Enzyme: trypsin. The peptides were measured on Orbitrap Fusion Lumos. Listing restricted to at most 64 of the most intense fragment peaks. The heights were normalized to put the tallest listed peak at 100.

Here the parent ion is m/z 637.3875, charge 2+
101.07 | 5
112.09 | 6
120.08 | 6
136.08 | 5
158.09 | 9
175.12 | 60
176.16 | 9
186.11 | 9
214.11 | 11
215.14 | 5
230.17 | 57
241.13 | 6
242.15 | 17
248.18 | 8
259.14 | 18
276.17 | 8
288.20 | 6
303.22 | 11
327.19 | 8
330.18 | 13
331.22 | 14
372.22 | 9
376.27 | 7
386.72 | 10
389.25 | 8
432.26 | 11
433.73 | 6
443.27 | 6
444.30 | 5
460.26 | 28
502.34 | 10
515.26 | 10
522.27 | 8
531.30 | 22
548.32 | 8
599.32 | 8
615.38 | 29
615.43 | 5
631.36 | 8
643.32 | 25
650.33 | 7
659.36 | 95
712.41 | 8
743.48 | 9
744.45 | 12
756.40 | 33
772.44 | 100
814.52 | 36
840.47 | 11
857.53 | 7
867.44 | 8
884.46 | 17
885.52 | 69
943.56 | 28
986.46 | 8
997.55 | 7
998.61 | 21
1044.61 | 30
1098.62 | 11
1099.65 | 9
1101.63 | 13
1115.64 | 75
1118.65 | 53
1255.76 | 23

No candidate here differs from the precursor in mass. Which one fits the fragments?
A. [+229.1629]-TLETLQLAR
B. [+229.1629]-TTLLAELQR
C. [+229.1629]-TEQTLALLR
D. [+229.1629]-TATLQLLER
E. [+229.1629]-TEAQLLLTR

Candidate E: [+229.1629]-TEAQLLLTR.

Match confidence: 99%
Fragment assignments: 101.07 Q immonium; 112.09 R-NH3 immonium; 158.09 y1-NH3; 175.12 y1; 215.14 LT internal; 230.17 cleaved tag; 242.15 QL internal; 259.14 y2-NH3; 276.17 y2; 303.22 a1; 331.22 b1; 372.22 y3-NH3; 389.25 y3; 432.26 a2; 460.26 b2; 502.34 y4; 531.30 b3; 615.43 y5; 631.36 a4; 659.36 b4; 743.48 y6; 744.45 a5; 772.44 b5; 814.52 y7; 857.53 a6; 885.52 b6; 943.56 y8; 998.61 b7